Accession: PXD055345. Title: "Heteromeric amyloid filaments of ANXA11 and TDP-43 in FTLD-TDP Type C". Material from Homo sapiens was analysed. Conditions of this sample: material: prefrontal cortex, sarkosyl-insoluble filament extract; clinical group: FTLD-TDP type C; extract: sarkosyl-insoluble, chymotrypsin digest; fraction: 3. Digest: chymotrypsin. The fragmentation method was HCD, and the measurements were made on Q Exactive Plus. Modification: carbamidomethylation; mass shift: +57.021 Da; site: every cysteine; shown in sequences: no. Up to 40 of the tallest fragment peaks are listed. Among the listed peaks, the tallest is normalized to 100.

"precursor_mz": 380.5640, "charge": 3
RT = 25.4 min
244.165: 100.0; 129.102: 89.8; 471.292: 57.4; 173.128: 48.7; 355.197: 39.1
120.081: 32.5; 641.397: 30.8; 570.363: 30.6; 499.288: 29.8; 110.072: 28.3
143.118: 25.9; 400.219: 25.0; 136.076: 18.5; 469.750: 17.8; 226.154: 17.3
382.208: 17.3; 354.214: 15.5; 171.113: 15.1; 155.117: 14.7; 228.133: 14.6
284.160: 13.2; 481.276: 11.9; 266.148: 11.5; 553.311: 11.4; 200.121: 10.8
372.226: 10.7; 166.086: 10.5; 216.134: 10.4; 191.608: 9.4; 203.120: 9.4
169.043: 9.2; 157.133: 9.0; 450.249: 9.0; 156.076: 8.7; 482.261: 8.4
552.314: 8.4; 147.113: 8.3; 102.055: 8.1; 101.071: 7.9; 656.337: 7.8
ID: KSPSVAVVQPK (prob. 0.99)
Chemical formula: C51H90N14O15
Mass error: -0.7 ppm
Protein: Electrogenic aspartate/glutamate antiporter SLC25A12, mitochondrial (SLC25A12, O75746)
Precursor neutral mass: 1138.670 Da
Termini: one end was not made by the enzyme
Order taken from the database: K1-S2, P3-S4
Annotated peaks: 101.071: imm Q; 129.102: y1-H2O; 143.118: internal VA-CO; 147.113: y1; 171.113: internal VA; 191.608: b4-H2O++; 216.134: b2; 226.154: y2-H2O; 228.133: internal VQ; 244.165: y2; 266.148: internal PSV-H2O; 284.160: internal PSV; 354.214: y3-H2O; 355.197: y3-NH3; 372.226: y3; 382.208: b4-H2O; 400.219: b4; 471.292: y4; 481.276: b5-H2O; 482.261: b5-NH3; 499.288: b5; 552.314: b6-H2O; 570.363: y5; 641.397: y6